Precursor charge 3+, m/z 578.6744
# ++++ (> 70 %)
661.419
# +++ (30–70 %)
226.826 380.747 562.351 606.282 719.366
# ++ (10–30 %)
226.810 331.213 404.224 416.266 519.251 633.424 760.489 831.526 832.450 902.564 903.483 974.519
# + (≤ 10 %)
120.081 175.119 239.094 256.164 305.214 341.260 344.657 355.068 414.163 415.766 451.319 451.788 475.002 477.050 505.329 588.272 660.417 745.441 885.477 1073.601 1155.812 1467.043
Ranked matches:
- (tmtpro)-TVGVVAALLSDTQR	99%
Mods: a TMTpro tag on the N-terminus | Formula: C69[13C]7H133N19[15N]2O24 | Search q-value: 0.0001
Fragment annotation: 175.119 (y1), 404.224 (y3), 519.251 (y4), 606.282 (y5), 719.366 (y6), 832.450 (y7), 903.483 (y8), 974.519 (y9), 1073.601 (y10), 505.329 (b2), 562.351 (b3), 661.419 (b4), 760.489 (b5), 831.526 (b6), 902.564 (b7), 588.272 (y5-H2O), 885.477 (y8-H2O), 633.424 (a4), 256.164 (int. VGV), 305.214 (whole tag)

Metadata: The digest was prepared with trypsin. Spectra from Orbitrap Fusion Lumos.